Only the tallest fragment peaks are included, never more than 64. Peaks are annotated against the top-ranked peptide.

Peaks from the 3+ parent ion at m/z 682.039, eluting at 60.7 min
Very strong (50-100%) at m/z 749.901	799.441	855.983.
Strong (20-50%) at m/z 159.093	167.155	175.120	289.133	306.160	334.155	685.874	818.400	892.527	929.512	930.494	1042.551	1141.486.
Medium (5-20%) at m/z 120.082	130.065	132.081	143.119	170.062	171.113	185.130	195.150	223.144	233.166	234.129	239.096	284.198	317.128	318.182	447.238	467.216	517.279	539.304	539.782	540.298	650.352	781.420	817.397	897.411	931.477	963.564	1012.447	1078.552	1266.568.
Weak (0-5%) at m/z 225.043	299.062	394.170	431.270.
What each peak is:
175.120 y1 +R
1042.551 y10
650.352 y12++ +TR
685.874 y13++ +A
749.901 y14++ +Q
799.441 y15++ +V
855.983 y16++ +I
929.512 y17++ +F
334.155 b2 +WF
447.238 b3 +I
306.160 a2
143.119 int. AV-CO
171.113 int. AV
185.130 int. AL
120.082 F immonium
159.093 W immonium
Best match: WFIVQATRPGETALEAVR (very likely)
Monoisotopic mass: 2043.0902 Da
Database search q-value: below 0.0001
Organism: Brucella abortus
Order not shown by the fragments: T7-R8, P9-V17

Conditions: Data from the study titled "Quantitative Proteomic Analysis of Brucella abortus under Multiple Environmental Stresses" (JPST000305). The sample derives from Brucella abortus. Sample conditions: strain: 104-M; material: cells. The protein sample was treated with trypsin for digestion. Instrument = Q Exactive.